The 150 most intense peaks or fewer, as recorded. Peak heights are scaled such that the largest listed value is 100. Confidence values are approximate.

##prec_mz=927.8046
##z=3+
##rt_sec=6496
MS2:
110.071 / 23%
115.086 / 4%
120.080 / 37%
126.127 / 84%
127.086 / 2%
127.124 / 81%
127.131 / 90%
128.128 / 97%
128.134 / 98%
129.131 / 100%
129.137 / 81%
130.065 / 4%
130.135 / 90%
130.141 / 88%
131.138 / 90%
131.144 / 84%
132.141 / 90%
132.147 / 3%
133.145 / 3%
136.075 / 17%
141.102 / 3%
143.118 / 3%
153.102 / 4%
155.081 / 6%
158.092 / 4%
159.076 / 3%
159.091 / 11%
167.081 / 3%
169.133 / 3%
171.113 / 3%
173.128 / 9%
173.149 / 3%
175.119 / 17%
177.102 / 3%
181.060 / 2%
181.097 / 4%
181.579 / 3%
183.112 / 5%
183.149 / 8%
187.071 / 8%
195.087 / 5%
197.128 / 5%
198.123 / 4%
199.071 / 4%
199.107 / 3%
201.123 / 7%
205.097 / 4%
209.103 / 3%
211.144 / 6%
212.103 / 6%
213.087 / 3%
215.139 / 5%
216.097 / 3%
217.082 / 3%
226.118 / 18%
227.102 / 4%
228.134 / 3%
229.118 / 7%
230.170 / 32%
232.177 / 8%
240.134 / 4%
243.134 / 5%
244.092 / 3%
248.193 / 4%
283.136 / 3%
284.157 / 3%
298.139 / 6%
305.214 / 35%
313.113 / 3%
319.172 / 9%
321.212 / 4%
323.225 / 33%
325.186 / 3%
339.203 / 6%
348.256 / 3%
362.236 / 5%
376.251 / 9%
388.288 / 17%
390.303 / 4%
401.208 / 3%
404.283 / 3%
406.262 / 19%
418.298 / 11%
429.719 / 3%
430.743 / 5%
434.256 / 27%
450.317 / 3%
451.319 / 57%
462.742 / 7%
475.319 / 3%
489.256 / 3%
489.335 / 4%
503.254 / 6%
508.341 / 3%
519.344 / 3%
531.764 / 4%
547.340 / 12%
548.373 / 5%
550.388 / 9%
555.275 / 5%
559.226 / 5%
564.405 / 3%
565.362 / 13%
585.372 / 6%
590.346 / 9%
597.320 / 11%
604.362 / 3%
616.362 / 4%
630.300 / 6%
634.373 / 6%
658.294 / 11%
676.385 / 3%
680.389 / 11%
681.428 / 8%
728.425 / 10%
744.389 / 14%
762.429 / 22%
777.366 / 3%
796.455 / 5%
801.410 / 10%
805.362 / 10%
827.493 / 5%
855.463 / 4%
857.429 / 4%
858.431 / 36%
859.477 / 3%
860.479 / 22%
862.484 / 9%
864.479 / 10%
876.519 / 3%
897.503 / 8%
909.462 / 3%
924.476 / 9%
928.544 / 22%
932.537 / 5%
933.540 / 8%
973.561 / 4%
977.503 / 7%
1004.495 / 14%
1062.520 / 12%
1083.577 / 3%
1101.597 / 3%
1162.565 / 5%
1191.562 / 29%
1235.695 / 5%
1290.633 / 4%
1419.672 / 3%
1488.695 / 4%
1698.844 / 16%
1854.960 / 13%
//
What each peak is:
451.32	y1 +K(tmtpro)
550.39	y2 +V
681.43	y3 +M
796.46	y4 +D
897.50	y5 +T
1235.70	y8 +PQL
195.09	b2 +HG
559.23	b5 +SYN
658.29	b6 +V
805.36	b7 +F
630.30	a6
777.37	a7
339.20	LPQ internal
555.28	PQLTD internal
110.07	immonium H
120.08	immonium F
136.08	immonium Y
159.09	immonium W
305.21	intact tag
126.13	reporter
127.12	reporter
127.13	reporter
128.13	reporter
128.13	reporter
129.13	reporter
129.14	reporter
130.14	reporter
130.14	reporter
131.14	reporter
131.14	reporter
132.14	reporter
132.15	reporter
133.15	reporter
First choice: HGSYNVFWSSNPGLPQLTDMVK(tmtpro)
Confidence: good, 90%
Next best: none
Molecular formula: C120[13C]7H190N30[15N]2O36S
Precursor error: +0.1 ppm
Matched intensity: 61%
Backbone bonds with an ion: 10 of 21
Protein match: Mannosyl-oligosaccharide glucosidase (Mogs, Q80UM7)
Position in protein: 256-277
Species: Mus musculus
Neutral mass: 2780.392 Da

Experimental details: The sample was taken from Mus musculus. The sample: material: chondrocytes; extract: total protein (unenriched); fraction: 10. Proteins were cut into peptides with trypsin. The measurements were made on Orbitrap Fusion Lumos.